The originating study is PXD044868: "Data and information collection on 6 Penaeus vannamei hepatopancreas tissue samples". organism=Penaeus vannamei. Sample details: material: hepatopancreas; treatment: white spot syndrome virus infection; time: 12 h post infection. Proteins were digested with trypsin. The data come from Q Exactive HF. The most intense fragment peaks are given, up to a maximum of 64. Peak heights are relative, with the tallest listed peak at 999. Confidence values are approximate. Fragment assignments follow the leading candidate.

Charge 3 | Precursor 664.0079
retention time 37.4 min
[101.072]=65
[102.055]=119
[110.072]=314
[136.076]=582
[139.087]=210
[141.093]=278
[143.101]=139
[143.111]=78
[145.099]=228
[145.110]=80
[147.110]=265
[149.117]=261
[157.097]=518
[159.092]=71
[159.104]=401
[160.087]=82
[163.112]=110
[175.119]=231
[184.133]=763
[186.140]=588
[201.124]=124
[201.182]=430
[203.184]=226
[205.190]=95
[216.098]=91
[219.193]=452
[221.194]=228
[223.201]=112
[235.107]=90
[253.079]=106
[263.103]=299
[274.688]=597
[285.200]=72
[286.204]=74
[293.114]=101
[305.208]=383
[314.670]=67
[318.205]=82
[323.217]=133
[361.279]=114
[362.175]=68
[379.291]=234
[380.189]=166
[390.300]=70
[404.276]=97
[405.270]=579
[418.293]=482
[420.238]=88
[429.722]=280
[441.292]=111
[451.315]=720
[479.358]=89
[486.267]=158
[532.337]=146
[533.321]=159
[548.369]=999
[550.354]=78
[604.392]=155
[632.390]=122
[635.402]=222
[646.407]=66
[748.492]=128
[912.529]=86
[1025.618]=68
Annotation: immonium Q = 101.072, immonium E = 102.055, immonium Y = 136.076, TGG internal = 216.098, a2+ = 235.107, b2+ = 263.103, y2++ = 274.688, y3++ = 318.205, b3+ = 362.175, y1+ = 451.315, y2+ = 548.369, y3+ = 635.402, y4+ = 748.492
Sequences that fit:
1) FDVTGGASSQYELSPK(itraq8) | favoured, 75%